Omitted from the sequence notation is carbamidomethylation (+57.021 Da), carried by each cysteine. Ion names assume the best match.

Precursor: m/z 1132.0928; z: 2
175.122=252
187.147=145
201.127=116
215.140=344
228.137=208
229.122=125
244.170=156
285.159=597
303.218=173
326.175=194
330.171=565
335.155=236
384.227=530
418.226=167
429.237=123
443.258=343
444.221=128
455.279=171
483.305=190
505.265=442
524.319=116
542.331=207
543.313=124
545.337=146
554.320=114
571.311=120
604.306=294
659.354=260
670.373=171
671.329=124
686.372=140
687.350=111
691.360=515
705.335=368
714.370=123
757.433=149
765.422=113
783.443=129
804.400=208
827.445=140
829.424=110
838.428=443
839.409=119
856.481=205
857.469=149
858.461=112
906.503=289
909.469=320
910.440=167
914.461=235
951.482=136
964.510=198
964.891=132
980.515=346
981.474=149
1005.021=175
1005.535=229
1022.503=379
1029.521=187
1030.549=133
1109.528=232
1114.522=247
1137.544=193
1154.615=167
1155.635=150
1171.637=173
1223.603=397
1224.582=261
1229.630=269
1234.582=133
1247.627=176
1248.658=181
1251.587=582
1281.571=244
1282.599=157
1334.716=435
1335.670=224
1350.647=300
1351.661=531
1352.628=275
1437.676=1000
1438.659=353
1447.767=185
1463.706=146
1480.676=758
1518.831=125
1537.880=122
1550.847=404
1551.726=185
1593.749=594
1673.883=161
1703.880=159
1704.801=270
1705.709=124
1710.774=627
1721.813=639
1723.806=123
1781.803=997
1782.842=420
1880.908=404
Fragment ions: {"175.122": "y1+ +R", "335.155": "y2+ +C", "505.265": "y4+ +AV", "691.360": "y6+ +SV", "838.428": "y7+ +F", "909.469": "y8+ +A", "980.515": "y9+ +A", "1109.528": "y10+ +E", "1223.603": "y11+ +N", "1351.661": "y12+ +Q", "1480.676": "y13+ +E", "1593.749": "y14+ +L", "1721.813": "y15+ +Q", "215.140": "b2+ +TL", "330.171": "b3+ +D", "443.258": "b4+ +L", "542.331": "b5+ +V", "670.373": "b6+ +Q", "1154.615": "b10+", "1704.801": "y15-NH3+", "524.319": "b5-H2O+", "187.147": "a2+"}
Possible peptides:
- TLDLVQLEQNEAAFSVAVCR [very strong]
Matched intensity: 31%
Backbone bonds with an ion: 16 of 19
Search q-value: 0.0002
Protein match: Splicing factor 3B subunit 3 (SF3B3, Q15393)
Residues: 876-895
Organism: Homo sapiens
Observed mass: 2262.171 Da
Peptide ends: one end was not made by the enzyme

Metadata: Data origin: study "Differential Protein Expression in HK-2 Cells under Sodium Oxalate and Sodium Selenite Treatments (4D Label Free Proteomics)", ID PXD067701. Sample species: Homo sapiens. Sample conditions: strain: HK-2; material: cells. Digestion enzyme: trypsin. Acquisition details: instrument Q Exactive, fragmentation HCD.